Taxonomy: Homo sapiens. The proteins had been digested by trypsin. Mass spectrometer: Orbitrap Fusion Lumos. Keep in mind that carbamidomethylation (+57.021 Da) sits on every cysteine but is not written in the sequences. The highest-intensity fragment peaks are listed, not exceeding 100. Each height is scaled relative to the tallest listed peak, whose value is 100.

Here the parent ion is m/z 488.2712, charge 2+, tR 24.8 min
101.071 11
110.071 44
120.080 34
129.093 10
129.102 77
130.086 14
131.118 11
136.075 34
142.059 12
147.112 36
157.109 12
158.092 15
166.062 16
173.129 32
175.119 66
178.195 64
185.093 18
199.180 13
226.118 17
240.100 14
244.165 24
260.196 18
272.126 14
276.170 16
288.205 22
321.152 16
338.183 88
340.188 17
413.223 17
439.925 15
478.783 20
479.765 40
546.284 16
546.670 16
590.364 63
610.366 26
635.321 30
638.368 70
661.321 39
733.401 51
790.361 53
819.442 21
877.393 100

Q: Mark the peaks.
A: {"175.119": "y1 +R", "338.183": "y2 +Y", "635.321": "y5 +PAE", "819.442": "y7 +AL", "638.368": "b6", "157.109": "y1-H2O", "158.092": "y1-NH3", "479.765": "p-NH3^2", "136.075": "imm Y"}

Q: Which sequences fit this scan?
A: RALPAEYR
Reliability: good, 95%
Not ruled out: none close

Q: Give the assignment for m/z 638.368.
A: m/z 638.368: b6, the first 6 residues (RALPAE), charge 1+.

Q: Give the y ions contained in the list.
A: y1, y2, y5 and y7.

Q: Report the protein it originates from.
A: Serine protease 33 (PRSS33, Q8NF86), residues 82 to 89.